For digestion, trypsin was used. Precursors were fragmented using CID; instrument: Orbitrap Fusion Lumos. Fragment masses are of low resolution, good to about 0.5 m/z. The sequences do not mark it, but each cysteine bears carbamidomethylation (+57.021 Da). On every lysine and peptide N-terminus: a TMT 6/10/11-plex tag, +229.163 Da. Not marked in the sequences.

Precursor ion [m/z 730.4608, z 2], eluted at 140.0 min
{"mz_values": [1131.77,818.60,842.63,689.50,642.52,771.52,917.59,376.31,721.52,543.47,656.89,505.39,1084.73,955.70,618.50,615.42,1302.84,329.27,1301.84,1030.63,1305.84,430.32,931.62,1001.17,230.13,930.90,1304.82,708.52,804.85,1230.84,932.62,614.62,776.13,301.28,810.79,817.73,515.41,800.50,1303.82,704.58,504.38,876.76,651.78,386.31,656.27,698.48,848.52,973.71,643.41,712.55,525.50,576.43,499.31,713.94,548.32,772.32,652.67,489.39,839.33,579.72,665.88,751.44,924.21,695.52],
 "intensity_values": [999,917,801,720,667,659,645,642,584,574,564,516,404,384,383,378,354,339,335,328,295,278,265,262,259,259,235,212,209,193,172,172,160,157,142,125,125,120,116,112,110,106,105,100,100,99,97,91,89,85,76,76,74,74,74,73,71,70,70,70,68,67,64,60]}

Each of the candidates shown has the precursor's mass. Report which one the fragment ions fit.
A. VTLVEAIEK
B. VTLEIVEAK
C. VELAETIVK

The answer is A.

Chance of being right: 0.99
Assignments:
a1 301.28
b1 329.27
y1 376.31
b2 430.32
y2 505.39
a3 515.41
b3-H2O 525.50
b3 543.47
y3 618.50
b4 642.52
b4 M+1 643.41
y4 689.50
prec-H2O(2+) 721.52
b5 771.52
b5 M+1 772.32
y5-H2O 800.50
y5 818.60
b6 842.63
y6 917.59
b7 955.70
y7 1030.63
b8 1084.73
y8 1131.77